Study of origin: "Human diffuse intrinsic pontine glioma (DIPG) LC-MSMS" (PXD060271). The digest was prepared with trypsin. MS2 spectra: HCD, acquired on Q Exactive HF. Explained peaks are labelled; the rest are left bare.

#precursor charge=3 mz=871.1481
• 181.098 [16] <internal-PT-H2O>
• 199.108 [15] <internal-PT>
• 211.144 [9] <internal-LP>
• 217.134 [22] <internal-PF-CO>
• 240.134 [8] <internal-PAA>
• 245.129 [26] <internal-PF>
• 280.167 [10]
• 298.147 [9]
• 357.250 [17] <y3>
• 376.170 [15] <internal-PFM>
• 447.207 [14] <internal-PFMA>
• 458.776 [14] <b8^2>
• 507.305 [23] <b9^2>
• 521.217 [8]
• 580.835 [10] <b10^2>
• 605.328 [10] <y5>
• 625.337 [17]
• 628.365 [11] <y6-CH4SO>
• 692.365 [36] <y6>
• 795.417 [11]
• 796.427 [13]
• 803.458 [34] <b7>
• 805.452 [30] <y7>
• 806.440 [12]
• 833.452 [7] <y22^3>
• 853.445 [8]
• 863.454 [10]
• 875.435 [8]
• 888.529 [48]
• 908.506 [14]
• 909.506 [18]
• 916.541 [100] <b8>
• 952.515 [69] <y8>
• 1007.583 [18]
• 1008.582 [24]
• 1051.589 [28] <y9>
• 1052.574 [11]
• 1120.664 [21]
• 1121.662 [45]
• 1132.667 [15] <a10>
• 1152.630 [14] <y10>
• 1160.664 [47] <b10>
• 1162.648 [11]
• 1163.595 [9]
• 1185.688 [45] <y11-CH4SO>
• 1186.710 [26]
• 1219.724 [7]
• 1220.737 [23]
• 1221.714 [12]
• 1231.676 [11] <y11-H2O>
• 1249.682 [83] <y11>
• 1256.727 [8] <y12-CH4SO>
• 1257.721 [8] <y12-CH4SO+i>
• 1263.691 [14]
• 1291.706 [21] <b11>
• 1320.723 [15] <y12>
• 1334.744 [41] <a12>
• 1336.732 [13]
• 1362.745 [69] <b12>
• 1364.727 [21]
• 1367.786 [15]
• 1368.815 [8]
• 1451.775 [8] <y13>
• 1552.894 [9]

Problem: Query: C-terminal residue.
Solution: The residue is lysine (K).

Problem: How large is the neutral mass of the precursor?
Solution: Neutral mass: 2610.422 Da; formula: (m/z − 1.00728) × 3.

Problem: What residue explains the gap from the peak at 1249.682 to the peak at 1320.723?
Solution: That is a gap of 71.041, so it matches alanine (A) (residue mass 71.037).

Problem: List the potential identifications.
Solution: {"LFRPAAFLPFMAPTVFLSM(+15.99)TPLK": 0.99}